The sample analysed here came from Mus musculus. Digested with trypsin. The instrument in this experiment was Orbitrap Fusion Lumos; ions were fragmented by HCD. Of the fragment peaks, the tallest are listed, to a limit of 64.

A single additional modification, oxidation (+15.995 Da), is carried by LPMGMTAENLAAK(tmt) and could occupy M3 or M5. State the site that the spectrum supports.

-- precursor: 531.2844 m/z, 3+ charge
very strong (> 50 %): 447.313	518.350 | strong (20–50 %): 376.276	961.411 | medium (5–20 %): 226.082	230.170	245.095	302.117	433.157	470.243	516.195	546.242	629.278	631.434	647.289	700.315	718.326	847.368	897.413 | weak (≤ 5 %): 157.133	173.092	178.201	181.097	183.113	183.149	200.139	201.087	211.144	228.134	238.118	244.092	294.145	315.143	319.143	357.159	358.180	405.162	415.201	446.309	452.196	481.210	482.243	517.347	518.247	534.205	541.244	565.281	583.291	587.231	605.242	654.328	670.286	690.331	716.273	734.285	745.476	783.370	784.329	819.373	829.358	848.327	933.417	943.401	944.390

M3 carries the modification: LPM(ox)GMTAENLAAK(tmt). Placement on M3 fits b3 at 358.180 and b4 at 415.201; placement on M5 does not.

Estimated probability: 95%
Fragment matches: 173.092 is TA internal | 183.149 is a2 | 200.139 is NL-CO internal | 201.087 is AE internal | 211.144 is b2 | 226.082 is EN-H2O internal | 228.134 is NL internal | 230.170 is whole tag | 244.092 is EN internal | 245.095 is PM(ox) internal | 302.117 is PM(ox)G internal | 358.180 is b3 | 376.276 is y1 | 415.201 is b4 | 433.157 is PM(ox)GM internal | 447.313 is y2 | 482.243 is b5-CH4SO | 518.247 is a5 | 518.350 is y3 | 534.205 is PM(ox)GMT internal | 546.242 is b5 | 583.291 is b6-CH4SO | 605.242 is PM(ox)GMTA internal | 629.278 is b6-H2O | 631.434 is y4 | 647.289 is b6 | 654.328 is b7-CH4SO | 690.331 is a7 | 700.315 is b7-H2O | 718.326 is b7 | 745.476 is y5 | 783.370 is b8-CH4SO | 819.373 is a8 | 829.358 is b8-H2O | 847.368 is b8 | 897.413 is b9-CH4SO | 933.417 is a9 | 943.401 is b9-H2O | 944.390 is b9-NH3 | 961.411 is b9